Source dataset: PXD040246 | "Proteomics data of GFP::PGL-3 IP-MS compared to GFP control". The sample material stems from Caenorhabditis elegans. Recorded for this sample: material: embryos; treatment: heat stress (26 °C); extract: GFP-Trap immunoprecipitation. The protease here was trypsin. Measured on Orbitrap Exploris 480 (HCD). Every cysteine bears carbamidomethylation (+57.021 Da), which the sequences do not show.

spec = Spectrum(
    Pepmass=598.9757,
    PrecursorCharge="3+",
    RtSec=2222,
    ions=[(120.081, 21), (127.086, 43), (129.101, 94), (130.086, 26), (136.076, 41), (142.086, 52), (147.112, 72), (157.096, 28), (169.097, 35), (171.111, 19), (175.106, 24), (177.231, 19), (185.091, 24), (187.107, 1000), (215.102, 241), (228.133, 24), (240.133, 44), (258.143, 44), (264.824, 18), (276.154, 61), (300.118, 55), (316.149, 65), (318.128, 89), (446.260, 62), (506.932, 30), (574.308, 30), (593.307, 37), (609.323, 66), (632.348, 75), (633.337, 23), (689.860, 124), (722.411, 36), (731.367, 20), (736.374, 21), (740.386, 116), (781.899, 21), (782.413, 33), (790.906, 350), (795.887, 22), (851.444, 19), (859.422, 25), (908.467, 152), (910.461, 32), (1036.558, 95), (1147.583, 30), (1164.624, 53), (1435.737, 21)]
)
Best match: DVTTDVQKGELYGLEK, 99%
Mods: none | Taxon: Caenorhabditis elegans | Measured neutral mass: 1793.905 Da | Order not fixed by the main ion series: D1-V2, G13-L14
Fragment annotation:
129.101 → y1-H2O+
130.086 → y1-NH3+
136.076 → immonium Y
147.112 → y1+
171.111 → GL internal
187.107 → a2+
215.102 → b2+
228.133 → VQ internal
258.143 → y2-H2O+
276.154 → y2+
300.118 → TTD-H2O internal
316.149 → b3+
318.128 → TTD internal
446.260 → y4+
574.308 → y10-NH3++
609.323 → y5+
632.348 → y11++
689.860 → y12++
722.411 → y6+
740.386 → y13++
781.899 → y14-H2O++
790.906 → y14++
851.444 → y7+
908.467 → y8+
1036.558 → y9+
1147.583 → y10-NH3+
1164.624 → y10+